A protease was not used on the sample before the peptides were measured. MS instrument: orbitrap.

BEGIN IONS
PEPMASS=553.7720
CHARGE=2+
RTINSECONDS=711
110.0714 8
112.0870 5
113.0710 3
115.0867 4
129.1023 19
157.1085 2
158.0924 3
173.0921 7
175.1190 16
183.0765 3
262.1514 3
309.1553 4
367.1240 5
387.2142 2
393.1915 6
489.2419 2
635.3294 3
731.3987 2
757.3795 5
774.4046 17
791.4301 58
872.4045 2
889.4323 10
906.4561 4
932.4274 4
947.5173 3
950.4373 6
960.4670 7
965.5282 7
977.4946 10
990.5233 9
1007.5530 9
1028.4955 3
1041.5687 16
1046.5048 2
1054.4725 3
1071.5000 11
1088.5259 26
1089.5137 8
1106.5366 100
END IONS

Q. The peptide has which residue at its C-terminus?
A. That is arginine (R).

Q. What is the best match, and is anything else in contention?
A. EADNRKMSR
Match probability: 99%

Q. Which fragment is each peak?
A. 112.0870 Imm-R-NH3, 157.1085 y1-H2O, 158.0924 y1-NH3, 173.0921 a2, 175.1190 y1, 183.0765 b2-H2O, 262.1514 y2, 387.2142 y6-H2O++, 393.1915 y3, 774.4046 y6-NH3, 791.4301 y6, 889.4323 y7-NH3, 906.4561 y7, 932.4274 b8, 960.4670 y8-NH3, 977.4946 y8, 1106.5366 precursor

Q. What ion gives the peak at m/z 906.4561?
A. mz=906.4561; ion=y7; description=the last 7 residues (DNRKMSR), charge 1+

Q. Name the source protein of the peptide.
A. Translocon-associated protein subunit gamma (SSR3, Q9UNL2), residues 106 to 114.

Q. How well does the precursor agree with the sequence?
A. Theoretical m/z 553.7722; mass error -0.4 ppm.

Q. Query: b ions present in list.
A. b8.